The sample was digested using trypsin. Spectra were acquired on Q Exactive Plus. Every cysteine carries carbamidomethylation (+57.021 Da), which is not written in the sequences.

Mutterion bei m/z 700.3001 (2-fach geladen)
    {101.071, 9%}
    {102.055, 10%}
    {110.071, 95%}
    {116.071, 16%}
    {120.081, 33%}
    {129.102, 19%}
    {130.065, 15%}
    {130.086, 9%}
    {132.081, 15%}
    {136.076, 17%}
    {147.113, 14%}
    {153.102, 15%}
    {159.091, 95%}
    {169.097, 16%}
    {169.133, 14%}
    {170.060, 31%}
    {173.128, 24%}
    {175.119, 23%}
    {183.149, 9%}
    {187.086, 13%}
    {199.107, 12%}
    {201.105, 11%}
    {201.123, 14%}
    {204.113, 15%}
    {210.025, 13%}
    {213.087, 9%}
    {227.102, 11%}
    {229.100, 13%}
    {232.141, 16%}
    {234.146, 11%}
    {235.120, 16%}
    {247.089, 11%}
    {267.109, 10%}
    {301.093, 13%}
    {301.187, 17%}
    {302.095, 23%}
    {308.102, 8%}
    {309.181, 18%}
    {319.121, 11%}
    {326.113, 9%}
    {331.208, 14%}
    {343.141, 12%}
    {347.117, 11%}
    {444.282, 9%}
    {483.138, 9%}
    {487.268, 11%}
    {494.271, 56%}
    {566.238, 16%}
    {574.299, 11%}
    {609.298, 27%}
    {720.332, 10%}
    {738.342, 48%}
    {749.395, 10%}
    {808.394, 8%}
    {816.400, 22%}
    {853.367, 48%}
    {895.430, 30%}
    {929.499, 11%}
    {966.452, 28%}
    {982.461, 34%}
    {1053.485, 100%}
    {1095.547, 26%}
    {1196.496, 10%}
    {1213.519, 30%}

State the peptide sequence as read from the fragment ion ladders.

In neutral form, the 2+ precursor at m/z 700.3001 has a mass of 1398.586 Da.

y ions in order from the C-terminus, measured from water plus a proton (19.018):
y1 175.119: +156.101 = R
y2 232.141: +57.022 = G
y3 331.208: +99.067 = V
y4 494.271: +163.063 = Y
y5 609.298: +115.027 = D
y6 738.342: +129.044 = E
y7 853.367: +115.025 = D
y8 966.452: +113.085 = L/I
y9 1053.485: +87.033 = S
y10 1213.519: +160.034 = C(+57.02)
From the end of the y ladder to the whole peptide (MH+): 186.07 = W

The spectrum is assigned to WCSLDEDYVGR, calculated mass 1398.587 Da. The ladders do not distinguish L from I.

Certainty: confident, 99%
Explained peaks:
102.055,immonium E
136.076,immonium Y
159.091,immonium W
173.128,internal SL-CO
175.119,y1+
201.123,internal SL
232.141,y2+
319.121,a2+
331.208,y3+
347.117,b2+
494.271,y4+
609.298,y5+
720.332,y6-H2O+
738.342,y6+
853.367,y7+
966.452,y8+
1053.485,y9+
1196.496,y10-NH3+
1213.519,y10+